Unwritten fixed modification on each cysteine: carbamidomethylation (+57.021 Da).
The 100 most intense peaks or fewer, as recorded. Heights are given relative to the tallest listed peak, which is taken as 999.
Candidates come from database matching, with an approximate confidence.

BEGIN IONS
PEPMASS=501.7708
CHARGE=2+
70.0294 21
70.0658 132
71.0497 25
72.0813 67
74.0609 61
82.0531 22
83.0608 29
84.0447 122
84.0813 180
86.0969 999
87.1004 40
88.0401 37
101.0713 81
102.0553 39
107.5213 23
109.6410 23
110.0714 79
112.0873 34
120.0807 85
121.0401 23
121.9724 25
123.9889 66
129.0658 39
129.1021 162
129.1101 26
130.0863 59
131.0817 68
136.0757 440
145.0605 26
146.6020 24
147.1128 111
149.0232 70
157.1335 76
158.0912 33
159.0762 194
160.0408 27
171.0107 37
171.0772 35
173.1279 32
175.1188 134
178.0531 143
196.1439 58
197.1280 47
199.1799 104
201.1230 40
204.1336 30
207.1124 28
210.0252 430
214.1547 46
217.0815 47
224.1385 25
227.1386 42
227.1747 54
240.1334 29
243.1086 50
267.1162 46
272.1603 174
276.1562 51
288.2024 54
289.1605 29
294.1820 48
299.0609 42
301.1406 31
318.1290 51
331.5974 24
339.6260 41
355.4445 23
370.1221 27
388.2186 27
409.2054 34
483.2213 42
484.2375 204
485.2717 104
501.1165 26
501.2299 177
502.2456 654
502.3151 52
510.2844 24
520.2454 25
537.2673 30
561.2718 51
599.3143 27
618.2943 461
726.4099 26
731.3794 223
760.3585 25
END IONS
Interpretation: SLALWEQR (80%)
Neutral mass: 1001.527 Da
Fragment annotation: y1 = 175.1188; y4 = 618.2943; y5 = 731.3794; b2 = 201.1230; b3 = 272.1603; y1-17 = 158.0912; y4-17^2 = 301.1406; a2 = 173.1279; imm. E-18 = 84.0447; imm. L/I = 86.0969; imm. Q = 101.0713; imm. E = 102.0553; imm. R-17 = 112.0873; imm. L/I iso1 = 87.1004

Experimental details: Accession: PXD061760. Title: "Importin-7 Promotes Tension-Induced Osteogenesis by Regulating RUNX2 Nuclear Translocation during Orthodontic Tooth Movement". The biological material was derived from Rattus norvegicus. Experimental condition: material: bone marrow mesenchymal stem cells (lysate); pull-down: anti-IPO7 antibody; extract: immunoprecipitate. Cleaved with trypsin. MS used: Q Exactive. Fragment m/z values are singly charged equivalents where a charge could be assigned, and as recorded otherwise.